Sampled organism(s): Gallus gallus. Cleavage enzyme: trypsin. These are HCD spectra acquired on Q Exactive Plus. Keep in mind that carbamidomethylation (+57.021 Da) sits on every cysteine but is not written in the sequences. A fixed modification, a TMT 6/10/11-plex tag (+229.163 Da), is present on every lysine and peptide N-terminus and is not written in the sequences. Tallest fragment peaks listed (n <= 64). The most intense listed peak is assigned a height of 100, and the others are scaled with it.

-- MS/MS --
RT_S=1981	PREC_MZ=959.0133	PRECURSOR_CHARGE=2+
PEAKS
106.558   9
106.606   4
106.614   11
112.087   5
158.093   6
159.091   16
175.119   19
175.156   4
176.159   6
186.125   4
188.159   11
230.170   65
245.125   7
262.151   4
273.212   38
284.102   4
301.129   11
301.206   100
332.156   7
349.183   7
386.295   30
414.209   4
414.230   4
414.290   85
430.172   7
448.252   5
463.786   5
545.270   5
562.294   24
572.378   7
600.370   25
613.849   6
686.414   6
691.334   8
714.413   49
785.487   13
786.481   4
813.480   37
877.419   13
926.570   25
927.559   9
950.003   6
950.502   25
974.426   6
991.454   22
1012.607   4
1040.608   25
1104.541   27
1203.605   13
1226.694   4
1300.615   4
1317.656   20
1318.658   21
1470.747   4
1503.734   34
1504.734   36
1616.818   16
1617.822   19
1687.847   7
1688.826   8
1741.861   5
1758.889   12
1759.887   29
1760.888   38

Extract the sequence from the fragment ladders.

Precursor record: m/z 959.0133 | charge 2+ | neutral mass 1916.012 Da.

y series (read from the C-terminus; start 19.018, water plus a proton):
y1 175.119: +156.101 = R
y2 262.151: +87.032 = S
y3 349.183: +87.032 = S
y4 448.252: +99.069 = V
y5 562.294: +114.042 = N
y6 691.334: +129.040 = E
y7 877.419: +186.085 = W
y8 991.454: +114.035 = N
y9 1104.541: +113.087 = L/I
y10 1203.605: +99.064 = V
y11 1317.656: +114.051 = N
y12 1503.734: +186.078 = W
y13 1616.818: +113.084 = L/I
Going from the last y ion to the whole peptide (MH+): 300.20 = A with the terminal +229.16

b series, read from the N-terminus, beginning at a proton (1.007):
b1 301.206: +300.199 = A with the terminal +229.16
b2 414.290: +113.084 = L/I
b3 600.370: +186.080 = W
b4 714.413: +114.043 = N
b5 813.480: +99.067 = V
b6 926.570: +113.090 = L/I
b7 1040.608: +114.038 = N
b8 1226.694: +186.086 = W

AIWNVINWENVSSR, calculated mass 1916.011 Da, is the peptide that was matched. The masses do not tell L from I, so that choice is not read from the ladders.

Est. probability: 99%
Ions assigned:
- immonium R-NH3, 112.087
- y1-NH3, 158.093
- immonium W, 159.091
- y1, 175.119
- tag ion, 230.170
- y2-NH3, 245.125
- y2, 262.151
- a1, 273.212
- int. WN, 301.129
- b1, 301.206
- y3-NH3, 332.156
- y3, 349.183
- a2, 386.295
- b2, 414.290
- int. NWE, 430.172
- y4, 448.252
- y5-NH3, 545.270
- y5, 562.294
- a3, 572.378
- b3, 600.370
- a4, 686.414
- y6, 691.334
- b4, 714.413
- a5, 785.487
- b5, 813.480
- y7, 877.419
- b6, 926.570
- parent-H2O++, 950.003
- parent-NH3++, 950.502
- y8-NH3, 974.426
- y8, 991.454
- a7, 1012.607
- b7, 1040.608
- y9, 1104.541
- y10, 1203.605
- b8, 1226.694
- y11-NH3, 1300.615
- y11, 1317.656
- y11 M+1, 1318.658
- y12, 1503.734
- y12 M+1, 1504.734
- y13, 1616.818
- y13 M+1, 1617.822